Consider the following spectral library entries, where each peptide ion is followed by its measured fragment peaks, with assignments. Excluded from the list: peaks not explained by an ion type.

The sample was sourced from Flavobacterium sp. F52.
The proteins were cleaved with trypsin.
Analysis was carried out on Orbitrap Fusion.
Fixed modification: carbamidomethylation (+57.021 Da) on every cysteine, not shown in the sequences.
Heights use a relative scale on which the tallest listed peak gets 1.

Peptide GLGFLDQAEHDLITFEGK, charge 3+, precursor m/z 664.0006
- 910.445 | 1.00 = y16 2+
- 808.399 | 0.60 = y14 2+
- 751.857 | 0.48 = y13 2+
- 657.996 | 0.28 = precursor-H2O 3+
- 685.835 | 0.12 = y12-NH3 2+
- 375.200 | 0.10 = b4
- 881.941 | 0.08 = y15 2+
- 694.848 | 0.08 = y12 2+ M+1
- 581.291 | 0.07 = y5
- 694.344 | 0.06 = y12 2+
- 630.308 | 0.06 = y11 2+
- 607.303 | 0.04 = y16 3+
- 694.381 | 0.04 = y6
- 315.167 | 0.04 = y3-H2O
- 347.206 | 0.04 = a4
- 488.284 | 0.03 = b5
- 901.439 | 0.03 = y16-H2O 2+
- 530.276 | 0.03 = y9 2+
- 807.456 | 0.03 = y7
Confidence in the match: almost certain

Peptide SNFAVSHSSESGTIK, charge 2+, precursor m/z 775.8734
- 767.372 | 1.00 = precursor-NH3 2+
- 766.867 | 0.94 = precursor-H2O 2+
- 420.187 | 0.89 = b4
- 1032.496 | 0.75 = y10
- 808.401 | 0.58 = y8
- 675.336 | 0.41 = y13 2+
- 349.150 | 0.40 = b3
- 601.800 | 0.36 = y12 2+
- 945.459 | 0.32 = y9
- 519.253 | 0.23 = b5
- 502.234 | 0.21 = b5-NH3
- 721.369 | 0.19 = y7
- 473.237 | 0.16 = y9 2+
- 743.345 | 0.16 = b7
- 1131.566 | 0.15 = y11
- 732.361 | 0.13 = y14 2+
- 260.199 | 0.12 = y2
- 725.336 | 0.12 = b7-H2O
- 830.372 | 0.11 = b8
- 505.295 | 0.10 = y5
- 723.845 | 0.10 = y14-NH3 2+
- 566.284 | 0.10 = y11 2+
- 501.247 | 0.09 = b5-H2O
- 418.264 | 0.09 = y4
Confidence in the match: almost certain

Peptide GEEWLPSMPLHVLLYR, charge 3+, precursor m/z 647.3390
- 663.370 | 1.00 = y11 2+
- 719.913 | 0.29 = y12 2+
- 615.278 | 0.14 = b5
- 502.192 | 0.09 = b4
- 587.282 | 0.08 = a5
- 813.455 | 0.07 = y13 2+ M+1
- 316.114 | 0.07 = b3
- 812.953 | 0.06 = y13 2+
- 1010.607 | 0.06 = y8
- 505.811 | 0.05 = y8 2+
- 571.831 | 0.05 = y9 2+ M+1
- 571.333 | 0.05 = y9 2+
- 877.471 | 0.05 = y14 2+
- 641.339 | 0.04 = precursor-H2O 3+
- 800.473 | 0.04 = y6
- 614.844 | 0.04 = y10 2+
- 474.197 | 0.03 = a4
- 868.972 | 0.03 = y14-NH3 2+
- 429.216 | 0.03 = LPSM internal
- 451.265 | 0.03 = y3
- 663.415 | 0.02 = y5
Confidence in the match: almost certain